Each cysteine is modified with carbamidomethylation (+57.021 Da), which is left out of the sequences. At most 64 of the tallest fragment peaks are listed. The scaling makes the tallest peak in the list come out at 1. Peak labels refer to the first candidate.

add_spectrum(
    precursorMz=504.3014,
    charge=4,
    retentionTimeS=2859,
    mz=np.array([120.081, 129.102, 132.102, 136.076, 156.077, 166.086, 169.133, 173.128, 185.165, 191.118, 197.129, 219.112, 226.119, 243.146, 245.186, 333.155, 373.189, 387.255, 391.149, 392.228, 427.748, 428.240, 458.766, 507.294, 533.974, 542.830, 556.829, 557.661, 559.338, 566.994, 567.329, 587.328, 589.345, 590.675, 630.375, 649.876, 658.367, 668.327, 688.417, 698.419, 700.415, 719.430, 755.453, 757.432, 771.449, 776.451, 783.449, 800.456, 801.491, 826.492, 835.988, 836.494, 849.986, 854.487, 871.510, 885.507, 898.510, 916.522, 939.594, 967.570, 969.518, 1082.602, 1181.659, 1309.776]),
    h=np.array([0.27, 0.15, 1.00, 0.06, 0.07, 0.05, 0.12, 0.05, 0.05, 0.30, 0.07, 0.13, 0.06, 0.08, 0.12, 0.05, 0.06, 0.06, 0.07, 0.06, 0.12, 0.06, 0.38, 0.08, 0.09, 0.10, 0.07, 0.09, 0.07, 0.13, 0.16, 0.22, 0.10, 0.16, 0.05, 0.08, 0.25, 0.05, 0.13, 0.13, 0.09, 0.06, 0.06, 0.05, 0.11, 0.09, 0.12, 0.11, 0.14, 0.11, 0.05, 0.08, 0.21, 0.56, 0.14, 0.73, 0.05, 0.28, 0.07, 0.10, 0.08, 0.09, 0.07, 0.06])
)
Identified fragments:
- 120.081: imm(F)
- 132.102: y1
- 136.076: imm(Y)
- 169.133: PV-CO internal
- 191.118: a2
- 197.129: PV internal
- 219.112: b2
- 243.146: NK internal
- 245.186: y2
- 333.155: b3
- 458.766: b8^2
- 507.294: b9^2
- 533.974: b14^3
- 556.829: b10^2
- 566.994: b15^3
- 567.329: b15^3 iso1
- 587.328: PRYVA internal
- 589.345: b5
- 590.675: b16^3
- 688.417: b6
- 700.415: PRYVAL internal
- 800.456: b14^2
- 801.491: b7
- 849.986: b15^2
- 885.507: b16^2
- 898.510: b8-H2O
- 916.522: b8
Peptide matches: {"AFNKKVIDPVAPRYVALL": 0.99}
PTMs: none
Formula: C96H156N24O23
Calculated monoisotopic mass: 2013.1775 Da
Explained intensity: 60%
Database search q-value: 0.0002
Protein: Bifunctional glutamate/proline--tRNA ligase (EPRS1, P07814)
Residues: 494-511
Stretches of unproven order: A1-F2, A11-Y14

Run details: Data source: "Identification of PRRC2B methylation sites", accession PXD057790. Species of origin: Homo sapiens. Sample conditions: strain: HEK 293T; extract: chymotrypsin digest. Digestion of the proteins employed chymotrypsin. Data were collected with HCD fragmentation on Q Exactive.